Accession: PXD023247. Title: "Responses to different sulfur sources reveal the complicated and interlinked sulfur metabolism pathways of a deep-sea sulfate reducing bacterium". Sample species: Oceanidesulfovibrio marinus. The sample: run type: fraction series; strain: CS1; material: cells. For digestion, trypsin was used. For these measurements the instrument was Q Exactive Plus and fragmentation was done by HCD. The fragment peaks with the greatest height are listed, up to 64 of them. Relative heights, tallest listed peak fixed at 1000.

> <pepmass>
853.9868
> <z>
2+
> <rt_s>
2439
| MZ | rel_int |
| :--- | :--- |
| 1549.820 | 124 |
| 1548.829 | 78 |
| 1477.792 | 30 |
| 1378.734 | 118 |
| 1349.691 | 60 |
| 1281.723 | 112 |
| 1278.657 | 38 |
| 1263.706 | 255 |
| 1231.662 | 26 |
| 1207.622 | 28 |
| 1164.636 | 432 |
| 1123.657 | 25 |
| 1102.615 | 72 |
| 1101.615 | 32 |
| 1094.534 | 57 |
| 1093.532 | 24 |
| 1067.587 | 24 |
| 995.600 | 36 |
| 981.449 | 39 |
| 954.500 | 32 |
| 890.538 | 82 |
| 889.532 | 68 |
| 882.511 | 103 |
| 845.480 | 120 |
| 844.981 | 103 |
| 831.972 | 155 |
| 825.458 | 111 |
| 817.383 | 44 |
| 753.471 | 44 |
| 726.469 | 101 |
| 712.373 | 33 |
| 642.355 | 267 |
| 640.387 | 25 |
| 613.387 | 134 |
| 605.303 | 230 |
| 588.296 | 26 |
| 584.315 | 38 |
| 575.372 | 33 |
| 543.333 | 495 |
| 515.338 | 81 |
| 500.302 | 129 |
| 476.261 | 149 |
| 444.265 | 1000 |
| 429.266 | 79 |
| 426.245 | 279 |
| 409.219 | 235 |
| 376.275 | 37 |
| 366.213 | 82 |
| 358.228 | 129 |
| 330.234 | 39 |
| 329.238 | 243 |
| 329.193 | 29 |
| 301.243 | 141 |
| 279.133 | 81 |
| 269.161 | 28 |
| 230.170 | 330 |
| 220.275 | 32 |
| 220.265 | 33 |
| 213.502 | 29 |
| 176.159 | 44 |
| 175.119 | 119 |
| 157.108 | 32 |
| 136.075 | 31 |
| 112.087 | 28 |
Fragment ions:
m/z 112.087: immonium R-NH3
m/z 157.108: y1-H2O+
m/z 175.119: y1+
m/z 230.170: intact tag
m/z 301.243: a1+
m/z 329.193: y3+
m/z 329.238: b1+
m/z 409.219: y4-NH3+
m/z 426.245: y4+
m/z 444.265: b2+
m/z 515.338: a3+
m/z 543.333: b3+
m/z 584.315: y6+
m/z 640.387: b4+
m/z 712.373: y7+
m/z 753.471: b5+
m/z 825.458: y8+
m/z 844.981: prec-H2O++
m/z 845.480: prec-NH3++
m/z 882.511: b6+
m/z 954.500: y9+
m/z 995.600: b7+
m/z 1067.587: y10+
m/z 1123.657: b8+
m/z 1164.636: y11+
m/z 1263.706: y12+
m/z 1281.723: b10+
m/z 1378.734: y13+
Hits:
1. [TMT6plex]-VDVPIELQGTPPGR	confident, 99%
Precursor mass error: +1.4 ppm | Cleavages seen: 11 of 13 | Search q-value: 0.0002 | Protein: Large ribosomal subunit protein bL25 (rplY, A0A6P1ZMI1) | Protein positions: 109-122 | Organism: Oceanidesulfovibrio marinus | Observed mass: 1705.959 Da | Order not shown by the fragments: G9-T10, P12-G13
Apparently also in the isolation window: [TMT6plex]-QAAILYPDEPFGR, 2+, precursor 853.46. Ions: b2+ 429.266, y4+ 476.261, b3+ 500.302, y5+ 605.303, b4+ 613.387, b5+ 726.469, y7+ 817.383, b6+ 889.532, y9+ 1093.532, b8+ 1101.615